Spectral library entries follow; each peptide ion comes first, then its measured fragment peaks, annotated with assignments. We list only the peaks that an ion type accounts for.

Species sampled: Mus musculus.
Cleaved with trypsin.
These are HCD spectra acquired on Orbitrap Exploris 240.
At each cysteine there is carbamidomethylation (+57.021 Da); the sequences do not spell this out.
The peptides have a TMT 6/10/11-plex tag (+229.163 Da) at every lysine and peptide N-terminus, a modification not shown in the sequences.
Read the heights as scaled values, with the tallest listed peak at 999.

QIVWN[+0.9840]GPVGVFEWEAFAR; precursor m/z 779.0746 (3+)
120.081 420 imm(F)
155.081 54 GP internal
158.092 36 y1-NH3
159.091 344 imm(W)
169.133 436 PV-CO internal
175.119 218 y1
197.128 82 PV internal
219.112 33 AF internal
229.129 62 y2-NH3
230.170 156 intact tag
246.155 84 y2
249.123 66 FE-CO internal
254.149 142 GPV internal
277.118 92 FE internal
298.118 42 EW-H2O internal
304.165 29 GVF internal
316.129 59 EW internal
330.233 36 a1
358.228 282 b1
376.198 38 y3-NH3
387.165 37 WEA internal
393.224 72 y3
443.317 64 a2
464.261 273 y4
471.312 507 b2
542.385 68 a3
570.380 999 b3
592.239 31 FEWE internal
593.303 173 y5
728.465 72 a4
756.459 372 b4
871.487 209 b5
890.414 44 y7-H2O
900.513 87 a6
908.424 291 y7
928.508 671 b6
1055.492 565 y8
1096.638 29 a8
1124.629 43 b8
1154.562 113 y9
1181.652 102 b9
1211.583 429 y10
1310.651 69 y11
1407.705 36 y12
1408.705 45 y12 13C
Est. probability: 0.98